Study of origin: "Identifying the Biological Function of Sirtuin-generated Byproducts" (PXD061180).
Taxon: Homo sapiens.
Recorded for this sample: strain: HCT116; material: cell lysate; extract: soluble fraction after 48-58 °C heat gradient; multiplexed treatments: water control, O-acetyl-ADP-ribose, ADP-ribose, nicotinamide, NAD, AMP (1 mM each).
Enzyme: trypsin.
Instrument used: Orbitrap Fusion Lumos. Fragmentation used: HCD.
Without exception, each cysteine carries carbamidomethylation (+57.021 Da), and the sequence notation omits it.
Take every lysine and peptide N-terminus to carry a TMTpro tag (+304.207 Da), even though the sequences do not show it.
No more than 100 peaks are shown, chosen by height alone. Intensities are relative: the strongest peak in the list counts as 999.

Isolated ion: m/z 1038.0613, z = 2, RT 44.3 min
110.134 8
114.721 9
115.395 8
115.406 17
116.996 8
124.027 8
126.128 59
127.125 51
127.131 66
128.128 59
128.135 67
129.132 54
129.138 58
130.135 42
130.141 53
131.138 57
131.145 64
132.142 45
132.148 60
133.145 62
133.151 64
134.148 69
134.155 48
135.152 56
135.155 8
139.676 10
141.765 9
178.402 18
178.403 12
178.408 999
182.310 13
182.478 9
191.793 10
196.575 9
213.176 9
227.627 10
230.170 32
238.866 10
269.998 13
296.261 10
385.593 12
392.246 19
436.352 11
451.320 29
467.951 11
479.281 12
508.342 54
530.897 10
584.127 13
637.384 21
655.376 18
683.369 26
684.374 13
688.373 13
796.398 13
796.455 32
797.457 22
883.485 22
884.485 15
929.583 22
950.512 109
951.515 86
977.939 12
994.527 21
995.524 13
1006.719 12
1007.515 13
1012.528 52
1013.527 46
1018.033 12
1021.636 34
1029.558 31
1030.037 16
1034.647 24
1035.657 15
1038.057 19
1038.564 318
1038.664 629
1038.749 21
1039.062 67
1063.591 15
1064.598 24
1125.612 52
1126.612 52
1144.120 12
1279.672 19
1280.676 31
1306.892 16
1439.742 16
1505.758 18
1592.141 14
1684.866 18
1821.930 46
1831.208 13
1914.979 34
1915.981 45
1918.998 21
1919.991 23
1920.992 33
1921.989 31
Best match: SSGFISELPSEEGK, secure, 99%
Elemental formula: C79[13C]14H149N17[15N]4O31 | Mass error: +0.0 ppm | Explained intensity: 39% | Backbone bonds with an ion: 10 of 13 | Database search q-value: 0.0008 | From protein: F-actin-uncapping protein LRRC16A (CARMIL1, Q5VZK9) | Residues: 967-980 | Neutral mass: 2074.108 Da | Residues whose order the peaks leave open: G3-F4, P9-E11
Ion assignments: [(126.128, "tag reporter"), (127.125, "tag reporter"), (127.131, "tag reporter"), (128.128, "tag reporter"), (128.135, "tag reporter"), (129.132, "tag reporter"), (129.138, "tag reporter"), (130.135, "tag reporter"), (130.141, "tag reporter"), (131.138, "tag reporter"), (131.145, "tag reporter"), (132.142, "tag reporter"), (132.148, "tag reporter"), (133.145, "tag reporter"), (133.151, "tag reporter"), (134.148, "tag reporter"), (134.155, "tag reporter"), (135.152, "tag reporter"), (135.155, "tag reporter"), (392.246, "b1"), (451.320, "y1"), (479.281, "b2"), (508.342, "y2"), (637.384, "y3"), (655.376, "a4"), (683.369, "b4"), (684.374, "b4 13C"), (688.373, "y10-NH3^2+"), (796.455, "b5"), (797.457, "b5 13C"), (883.485, "b6"), (884.485, "b6 13C"), (950.512, "y6"), (951.515, "y6 13C"), (994.527, "b7-H2O"), (995.524, "b7-H2O 13C"), (1012.528, "b7"), (1013.527, "b7 13C"), (1029.558, "precursor-NH3^2+"), (1038.057, "precursor^2+"), (1063.591, "y7"), (1125.612, "b8"), (1126.612, "b8 13C"), (1279.672, "y9")]